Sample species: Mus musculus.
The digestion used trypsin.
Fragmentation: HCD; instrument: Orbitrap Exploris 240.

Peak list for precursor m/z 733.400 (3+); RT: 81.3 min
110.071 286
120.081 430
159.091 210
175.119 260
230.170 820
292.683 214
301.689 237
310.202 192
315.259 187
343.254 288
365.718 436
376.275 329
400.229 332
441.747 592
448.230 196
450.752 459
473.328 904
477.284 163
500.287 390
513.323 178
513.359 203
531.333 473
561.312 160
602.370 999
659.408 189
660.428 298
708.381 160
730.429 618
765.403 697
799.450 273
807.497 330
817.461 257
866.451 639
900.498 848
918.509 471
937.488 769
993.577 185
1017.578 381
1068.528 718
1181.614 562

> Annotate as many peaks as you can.
175.12 (y(1)), 448.23 (y(3)), 561.31 (y(4)), 708.38 (y(5)), 765.40 (y(6)), 866.45 (y(7)), 937.49 (y(8)), 1068.53 (y(9)), 1181.61 (y(10)), 343.25 (b(1)), 531.33 (b(3)), 602.37 (b(4)), 730.43 (b(5)), 817.46 (b(6)), 918.51 (b(7)), 1017.58 (b(8)), 513.32 (b(3)-H2O), 799.45 (b(6)-H2O), 900.50 (b(7)-H2O), 315.26 (a(1)), 120.08 (F immonium), 159.09 (W immonium), 230.17 (cleaved tag)

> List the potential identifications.
[+229.1629]-LSTAQSTVLMATGFIWSR
Probability correct: 99%
Runners-up: -
Probably co-isolated: [+229.1629]-IGLFFWPK[+229.1629], charge 2, m/z 733.45; its peaks: 376.28 (y(1)), 473.33 (y(2)), 513.36 (b(3)), 659.41 (y(3)), 660.43 (b(4)), 807.50 (b(5)), 993.58 (b(6))